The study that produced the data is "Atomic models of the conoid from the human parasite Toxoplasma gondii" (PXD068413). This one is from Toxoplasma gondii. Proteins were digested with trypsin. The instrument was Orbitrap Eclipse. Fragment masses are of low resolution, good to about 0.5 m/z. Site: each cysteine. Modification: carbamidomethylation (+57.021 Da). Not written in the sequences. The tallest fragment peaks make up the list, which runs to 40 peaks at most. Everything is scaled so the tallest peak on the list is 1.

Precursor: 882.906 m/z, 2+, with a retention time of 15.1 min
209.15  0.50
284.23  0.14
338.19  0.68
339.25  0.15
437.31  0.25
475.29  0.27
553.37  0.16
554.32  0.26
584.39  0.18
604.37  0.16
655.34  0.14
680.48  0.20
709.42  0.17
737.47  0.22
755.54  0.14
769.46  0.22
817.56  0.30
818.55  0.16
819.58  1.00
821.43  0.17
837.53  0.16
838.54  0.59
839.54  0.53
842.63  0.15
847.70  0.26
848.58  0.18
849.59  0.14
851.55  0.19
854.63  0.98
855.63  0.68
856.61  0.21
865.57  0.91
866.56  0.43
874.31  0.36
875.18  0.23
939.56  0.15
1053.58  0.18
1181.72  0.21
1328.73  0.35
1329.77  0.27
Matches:
1. AHEVFQNTPHEGGEGR | 0.99
Calculated monoisotopic mass: 1763.7976 Da; Matched intensity: 36%; Source protein: 26s proteasome subunit p55, putative (TGME49_261210, A0A125YZG9); Protein positions: 352-367
Interpreted peaks:
* 209.15 = b(2)
* 338.19 = b(3)
* 437.31 = b(4)
* 475.29 = y(5)
* 584.39 = b(5)
* 604.37 = y(6)
* 821.43 = y(8)-NH3
* 838.54 = y(8)
* 847.70 = y(15)²⁺
* 874.31 = prec-H2O²⁺
* 939.56 = y(9)
* 1053.58 = y(10)
* 1181.72 = y(11)
* 1328.73 = y(12)
* 1329.77 = y(12) iso1